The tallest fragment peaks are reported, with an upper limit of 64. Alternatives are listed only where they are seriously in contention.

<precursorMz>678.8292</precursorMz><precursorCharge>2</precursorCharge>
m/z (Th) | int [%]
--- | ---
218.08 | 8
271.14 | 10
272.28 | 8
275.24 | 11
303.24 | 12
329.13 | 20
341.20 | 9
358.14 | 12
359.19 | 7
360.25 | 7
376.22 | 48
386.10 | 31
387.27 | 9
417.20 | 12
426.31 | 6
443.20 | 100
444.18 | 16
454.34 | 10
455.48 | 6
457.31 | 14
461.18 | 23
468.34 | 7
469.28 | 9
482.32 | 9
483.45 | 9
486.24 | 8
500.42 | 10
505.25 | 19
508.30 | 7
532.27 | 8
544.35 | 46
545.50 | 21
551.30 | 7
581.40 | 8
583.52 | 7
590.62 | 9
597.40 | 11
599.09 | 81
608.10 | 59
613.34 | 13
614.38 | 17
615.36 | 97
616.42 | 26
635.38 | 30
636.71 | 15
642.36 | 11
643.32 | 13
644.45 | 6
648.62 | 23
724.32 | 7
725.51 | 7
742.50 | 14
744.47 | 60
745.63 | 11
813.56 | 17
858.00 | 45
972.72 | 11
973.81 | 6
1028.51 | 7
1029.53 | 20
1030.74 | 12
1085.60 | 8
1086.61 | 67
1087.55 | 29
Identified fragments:
m/z 272.28: y2 +PR
m/z 329.13: y3 +G
m/z 457.31: y4 +Q
m/z 544.35: y5 +S
m/z 615.36: y6 +A
m/z 744.47: y7 +E
m/z 1029.53: y10 +GDL
m/z 1086.61: y11 +G
m/z 608.10: y12²⁺ +Q
m/z 643.32: y13²⁺ +A
m/z 271.14: b3 +AAQ
m/z 500.42: b6 +GGD
m/z 613.34: b7 +L
m/z 742.50: b8 +E
m/z 813.56: b9 +A
m/z 1028.51: b11 +SQ
m/z 1085.60: b12 +G
m/z 597.40: y6-H2O
m/z 482.32: b6-H2O
m/z 724.32: b8-H2O
m/z 545.50: y5 M+1
m/z 616.42: y6 M+1
m/z 745.63: y7 M+1
m/z 1087.55: y11 M+1
Top hit: AAQGGDLEASQGPR
Est. probability: 99%
Backbone bonds with an ion: 11 of 13
Measured neutral mass: 1355.644 Da
Order not fixed by the main ion series: G5-D6, P13-R14

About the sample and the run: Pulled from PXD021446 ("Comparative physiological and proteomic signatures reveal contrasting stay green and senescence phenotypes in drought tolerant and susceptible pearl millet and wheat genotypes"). The study covers Triticum aestivum and [Pennisetum] glaucum subsp. monodii. The sample: extract: total protein, SDS-PAGE pre-fractionated, in-gel tryptic digest. Cleavage enzyme: trypsin. Tandem mass spectra were obtained on LTQ Orbitrap Elite by means of CID fragmentation. Fragments were measured at unit resolution, so match them within 0.5 m/z.